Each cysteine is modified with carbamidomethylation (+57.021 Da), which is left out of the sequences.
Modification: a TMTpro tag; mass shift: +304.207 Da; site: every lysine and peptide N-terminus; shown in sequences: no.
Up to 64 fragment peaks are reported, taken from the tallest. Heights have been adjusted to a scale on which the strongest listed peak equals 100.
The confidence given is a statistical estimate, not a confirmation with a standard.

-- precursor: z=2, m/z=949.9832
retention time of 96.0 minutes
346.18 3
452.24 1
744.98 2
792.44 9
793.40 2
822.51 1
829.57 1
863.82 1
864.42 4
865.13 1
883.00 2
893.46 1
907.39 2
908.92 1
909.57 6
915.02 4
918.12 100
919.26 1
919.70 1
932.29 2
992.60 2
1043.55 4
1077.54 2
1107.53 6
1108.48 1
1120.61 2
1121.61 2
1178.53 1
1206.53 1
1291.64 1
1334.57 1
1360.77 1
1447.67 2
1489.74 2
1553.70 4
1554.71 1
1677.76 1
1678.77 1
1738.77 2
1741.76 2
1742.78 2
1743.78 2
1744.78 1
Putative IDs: {"M(ox)LQEAVDALFDNGR": "99%"}
Mods: oxidation on M1; Calculated mass: 1897.9529 Da; Precursor mass error: -0.5 ppm; Matched intensity: 19%; Backbone bonds with an ion: 8 of 13; Protein: DNA-directed RNA polymerase subunit beta' (rpoC, A0ABY3WDV2); Precursor neutral mass: 1897.952 Da; Residues whose order the peaks leave open: L2-E4, F10-D11, N12-R14
Fragment ions:
y3: 346.18
b1: 452.24
y7: 792.44
y7 M+1: 793.40
b5: 893.46
y8: 907.39
y10: 1077.54
b7: 1107.53
b7 M+1: 1108.48
b8: 1178.53
b9: 1291.64
y13: 1447.67
b11: 1553.70
b11 M+1: 1554.71

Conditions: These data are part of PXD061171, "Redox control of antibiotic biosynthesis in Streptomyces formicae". This sample is of Streptomyces formicae origin. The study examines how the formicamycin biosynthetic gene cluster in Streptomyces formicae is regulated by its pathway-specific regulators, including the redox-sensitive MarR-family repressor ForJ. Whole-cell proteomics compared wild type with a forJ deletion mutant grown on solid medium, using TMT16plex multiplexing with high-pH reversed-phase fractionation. Enzymatic digestion was performed using trypsin. MS/MS on Orbitrap Eclipse, fragmentation by CID. Fragments were measured at unit resolution, so match them within 0.5 m/z.